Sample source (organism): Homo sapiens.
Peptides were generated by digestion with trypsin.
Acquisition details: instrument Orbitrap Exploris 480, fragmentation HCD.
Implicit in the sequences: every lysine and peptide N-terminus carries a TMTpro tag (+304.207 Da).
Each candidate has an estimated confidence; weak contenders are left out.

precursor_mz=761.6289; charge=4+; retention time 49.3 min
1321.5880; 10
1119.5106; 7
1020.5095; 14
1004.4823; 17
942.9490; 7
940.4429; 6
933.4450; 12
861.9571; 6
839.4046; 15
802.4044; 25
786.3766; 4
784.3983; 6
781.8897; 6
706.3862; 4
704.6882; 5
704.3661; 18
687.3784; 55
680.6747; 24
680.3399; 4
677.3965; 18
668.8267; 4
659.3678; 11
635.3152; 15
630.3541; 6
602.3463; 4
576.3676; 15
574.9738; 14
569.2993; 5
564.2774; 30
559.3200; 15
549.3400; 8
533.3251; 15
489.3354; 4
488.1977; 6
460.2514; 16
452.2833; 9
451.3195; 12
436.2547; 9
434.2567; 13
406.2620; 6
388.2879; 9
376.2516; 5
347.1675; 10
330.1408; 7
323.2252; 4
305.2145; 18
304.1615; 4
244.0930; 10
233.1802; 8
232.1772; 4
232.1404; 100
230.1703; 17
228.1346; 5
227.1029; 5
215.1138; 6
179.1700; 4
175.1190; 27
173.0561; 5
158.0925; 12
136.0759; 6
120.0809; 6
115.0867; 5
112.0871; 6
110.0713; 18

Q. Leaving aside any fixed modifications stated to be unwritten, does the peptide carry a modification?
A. No reportable modification.

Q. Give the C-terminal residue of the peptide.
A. R, arginine.

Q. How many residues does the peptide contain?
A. Residue count: 22.

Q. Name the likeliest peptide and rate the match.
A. FHDKRDAEDAMDAMDGAVLDGR
Assignment confidence: 99%

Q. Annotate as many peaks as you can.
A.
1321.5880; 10 y13
1119.5106; 7 y11
1020.5095; 14 b12++
1004.4823; 17 y10
942.9490; 7 unassigned
940.4429; 6 unassigned
933.4450; 12 y9
861.9571; 6 b9++
839.4046; 15 unassigned
802.4044; 25 y8
786.3766; 4 b15+++
784.3983; 6 y8-H2O
781.8897; 6 unassigned
706.3862; 4 unassigned
704.6882; 5 unassigned
704.3661; 18 b3
687.3784; 55 y7
680.6747; 24 b12+++
680.3399; 4 unassigned
677.3965; 18 unassigned
668.8267; 4 unassigned
659.3678; 11 unassigned
635.3152; 15 unassigned
630.3541; 6 y6
602.3463; 4 unassigned
576.3676; 15 unassigned
574.9738; 14 b9+++
569.2993; 5 unassigned
564.2774; 30 unassigned
559.3200; 15 y5
549.3400; 8 unassigned
533.3251; 15 unassigned
489.3354; 4 unassigned
488.1977; 6 unassigned
460.2514; 16 y4
452.2833; 9 b1
451.3195; 12 unassigned
436.2547; 9 unassigned
434.2567; 13 unassigned
406.2620; 6 unassigned
388.2879; 9 unassigned
376.2516; 5 unassigned
347.1675; 10 y3
330.1408; 7 y3-NH3
323.2252; 4 unassigned
305.2145; 18 whole tag
304.1615; 4 unassigned
244.0930; 10 int DGA
233.1802; 8 unassigned
232.1772; 4 unassigned
232.1404; 100 y2
230.1703; 17 unassigned
228.1346; 5 int GAV
227.1029; 5 unassigned
215.1138; 6 y2-NH3
179.1700; 4 unassigned
175.1190; 27 y1
173.0561; 5 int DG
158.0925; 12 y1-NH3
136.0759; 6 unassigned
120.0809; 6 imm F
115.0867; 5 unassigned
112.0871; 6 imm R-NH3
110.0713; 18 imm H

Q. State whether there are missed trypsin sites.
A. 2 missed: after K4 and R5.

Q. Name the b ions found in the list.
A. b1, b3, b9, b12 and b15.